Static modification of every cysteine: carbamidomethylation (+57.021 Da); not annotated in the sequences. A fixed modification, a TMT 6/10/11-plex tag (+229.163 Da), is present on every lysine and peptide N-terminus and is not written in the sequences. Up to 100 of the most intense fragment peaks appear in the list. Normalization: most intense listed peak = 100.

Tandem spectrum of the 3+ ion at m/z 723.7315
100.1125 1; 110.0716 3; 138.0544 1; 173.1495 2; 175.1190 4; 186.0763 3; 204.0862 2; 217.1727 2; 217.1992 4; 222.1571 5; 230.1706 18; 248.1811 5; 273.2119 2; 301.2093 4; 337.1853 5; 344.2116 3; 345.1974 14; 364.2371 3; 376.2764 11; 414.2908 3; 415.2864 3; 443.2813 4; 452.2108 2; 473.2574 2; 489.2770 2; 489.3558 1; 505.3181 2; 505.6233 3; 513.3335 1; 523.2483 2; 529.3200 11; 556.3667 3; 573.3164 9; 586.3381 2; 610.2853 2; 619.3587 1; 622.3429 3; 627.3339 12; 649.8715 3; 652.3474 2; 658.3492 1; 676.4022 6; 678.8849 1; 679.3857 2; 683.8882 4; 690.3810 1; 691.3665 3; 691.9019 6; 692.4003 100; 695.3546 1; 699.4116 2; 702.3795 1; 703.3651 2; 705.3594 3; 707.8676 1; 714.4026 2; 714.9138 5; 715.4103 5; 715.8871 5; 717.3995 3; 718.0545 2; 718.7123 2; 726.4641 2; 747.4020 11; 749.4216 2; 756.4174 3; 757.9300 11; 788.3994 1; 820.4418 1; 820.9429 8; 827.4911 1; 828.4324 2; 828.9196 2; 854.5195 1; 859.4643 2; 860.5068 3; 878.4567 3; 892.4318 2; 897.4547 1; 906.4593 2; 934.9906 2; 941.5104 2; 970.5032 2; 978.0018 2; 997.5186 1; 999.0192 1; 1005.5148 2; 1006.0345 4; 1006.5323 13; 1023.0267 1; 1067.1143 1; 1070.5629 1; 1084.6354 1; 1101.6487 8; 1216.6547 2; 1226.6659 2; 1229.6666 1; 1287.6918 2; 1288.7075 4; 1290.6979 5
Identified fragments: y(1) 376.2764; y(2) 513.3335; y(3) 676.4022; y(8)²⁺ 756.4174; y(9)²⁺ 820.9429; y(10)²⁺ 878.4567; y(11)²⁺ 934.9906; b(1) 301.2093; b(2) 414.2908; b(3) 529.3200; b(4) 658.3492; b(9)²⁺ 747.4020; b(10)²⁺ 828.9196; b(11)²⁺ 897.4547; a(1) 273.2119; p-NH3³⁺ 718.0545; immonium H 110.0716; whole tag 230.1706
Peptide: AIN(+0.98)EAYKEDYHK
Confidence: 98%
Calculated monoisotopic mass: 2168.1722 Da; Share of listed intensity explained: 21%; Backbone bonds with an ion: 7 of 11; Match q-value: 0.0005; Measured neutral mass: 2168.173 Da

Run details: The sample originates from Rattus norvegicus. Recorded for this sample: material: adenohypophysis; multiplexed conditions: negative control and GnRH (gonadorelin) treated. Peptides were produced with trypsin as the protease. Fragmentation by HCD; spectra measured on Q Exactive HF.